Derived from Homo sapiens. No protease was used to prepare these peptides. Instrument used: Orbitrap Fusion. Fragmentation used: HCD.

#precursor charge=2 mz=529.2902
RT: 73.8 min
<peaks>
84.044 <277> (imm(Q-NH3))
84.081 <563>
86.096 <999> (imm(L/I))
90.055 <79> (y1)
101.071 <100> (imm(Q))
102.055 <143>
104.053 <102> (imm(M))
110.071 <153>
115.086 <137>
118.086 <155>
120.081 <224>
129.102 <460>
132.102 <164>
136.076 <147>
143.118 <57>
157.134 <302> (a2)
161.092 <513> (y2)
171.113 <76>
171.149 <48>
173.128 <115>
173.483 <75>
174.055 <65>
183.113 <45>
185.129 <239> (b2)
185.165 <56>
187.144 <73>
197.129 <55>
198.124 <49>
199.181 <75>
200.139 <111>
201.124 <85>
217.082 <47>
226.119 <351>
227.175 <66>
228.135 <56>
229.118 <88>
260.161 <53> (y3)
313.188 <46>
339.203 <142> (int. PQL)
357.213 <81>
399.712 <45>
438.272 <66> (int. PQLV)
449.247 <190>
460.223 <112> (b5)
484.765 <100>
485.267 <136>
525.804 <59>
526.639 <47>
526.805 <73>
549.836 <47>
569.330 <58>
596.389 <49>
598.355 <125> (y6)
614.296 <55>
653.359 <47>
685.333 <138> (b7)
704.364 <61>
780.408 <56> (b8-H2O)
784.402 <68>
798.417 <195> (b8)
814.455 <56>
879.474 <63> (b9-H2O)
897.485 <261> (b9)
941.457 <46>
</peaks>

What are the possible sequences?
ALMGSPQLVAA (99%)

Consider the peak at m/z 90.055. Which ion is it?
m/z 90.055, ion y1, the last residue (A), charge 1+.

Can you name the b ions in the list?
b2, b5, b7, b8 and b9.

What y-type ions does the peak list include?
y1, y2, y3 and y6.